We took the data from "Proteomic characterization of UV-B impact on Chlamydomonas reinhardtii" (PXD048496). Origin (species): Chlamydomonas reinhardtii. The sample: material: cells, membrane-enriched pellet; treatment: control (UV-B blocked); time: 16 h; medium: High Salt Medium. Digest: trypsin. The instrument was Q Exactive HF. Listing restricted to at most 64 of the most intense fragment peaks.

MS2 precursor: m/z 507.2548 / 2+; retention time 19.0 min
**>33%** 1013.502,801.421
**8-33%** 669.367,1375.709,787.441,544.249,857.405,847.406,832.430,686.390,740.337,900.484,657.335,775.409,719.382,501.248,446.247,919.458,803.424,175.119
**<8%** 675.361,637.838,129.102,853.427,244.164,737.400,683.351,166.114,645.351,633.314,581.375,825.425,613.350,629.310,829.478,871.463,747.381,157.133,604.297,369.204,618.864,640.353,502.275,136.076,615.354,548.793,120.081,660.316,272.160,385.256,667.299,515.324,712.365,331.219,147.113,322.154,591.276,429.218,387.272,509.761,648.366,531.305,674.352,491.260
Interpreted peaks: 1013.502 is precursor; 787.441 is y6; 544.249 is y4-NH3; 657.335 is y5-NH3; 446.247 is y3; 175.119 is y1; 331.219 is y2; 429.218 is y3-NH3; 674.352 is y5
Candidates: {"[Gln->pyro-Glu]-QDLLDDRR": "90%"}
Modified residues: cyclisation to pyroglutamate on the N-terminus
Bonds covered: 5 of 7
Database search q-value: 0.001
Protein match: Bacterial surface antigen (D15) domain-containing protein (CHLRE_03g175200v5, A8IE32)
Position in protein: 198-205
Species: Chlamydomonas reinhardtii
Neutral mass: 1012.495 Da
Order taken from the database: Q1-D2, L4-D5